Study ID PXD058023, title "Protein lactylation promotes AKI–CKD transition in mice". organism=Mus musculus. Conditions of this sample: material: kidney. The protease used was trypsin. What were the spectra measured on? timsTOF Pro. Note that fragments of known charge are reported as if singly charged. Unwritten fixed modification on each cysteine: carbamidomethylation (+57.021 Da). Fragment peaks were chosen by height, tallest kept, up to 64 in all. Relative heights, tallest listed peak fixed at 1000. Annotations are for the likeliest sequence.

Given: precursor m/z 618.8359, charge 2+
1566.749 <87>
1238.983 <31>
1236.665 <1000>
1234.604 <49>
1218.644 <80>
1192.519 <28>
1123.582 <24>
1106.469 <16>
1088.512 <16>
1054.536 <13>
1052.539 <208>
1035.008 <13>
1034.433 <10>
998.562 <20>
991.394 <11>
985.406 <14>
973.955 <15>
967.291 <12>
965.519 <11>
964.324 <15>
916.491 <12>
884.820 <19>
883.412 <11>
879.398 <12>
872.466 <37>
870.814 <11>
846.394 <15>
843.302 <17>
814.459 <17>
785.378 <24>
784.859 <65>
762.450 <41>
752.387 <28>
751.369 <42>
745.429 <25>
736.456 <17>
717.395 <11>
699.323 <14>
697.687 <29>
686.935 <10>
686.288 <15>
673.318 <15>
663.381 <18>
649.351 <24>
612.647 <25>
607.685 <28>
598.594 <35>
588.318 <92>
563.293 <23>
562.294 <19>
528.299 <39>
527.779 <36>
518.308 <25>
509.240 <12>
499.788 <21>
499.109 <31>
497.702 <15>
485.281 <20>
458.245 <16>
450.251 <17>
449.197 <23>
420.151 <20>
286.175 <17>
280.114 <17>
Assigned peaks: 588.318 [y5+], 751.369 [y6+ +Y], 965.519 [y7+ +K[hydroxyisobutyryl]], 1052.539 [y8+ +S], 1123.582 [y9+ +A], 562.294 [y9++], 649.351 [b5+], 762.450 [b6+ +L], 450.251 [b7++ +H], 998.562 [b8+ +V], 499.788 [b8++], 528.299 [b9++ +G], 1236.665 [p+]
Call: LASK[hydroxyisobutyryl]YLHVGY
P(correct): 90%
PTMs: hydroxyisobutyrylation on K4 | Molecular formula: C59H89N13O16 | Mass error: +1.8 ppm | Matched intensity: 57% | Bonds covered: 9 of 9 | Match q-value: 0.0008 | Protein: Sorting nexin-2 (Snx2, Q9CWK8) | Protein positions: 194-203 | Observed mass: 1235.657 Da | Termini: one end was not made by the enzyme | Residues whose order the peaks leave open: none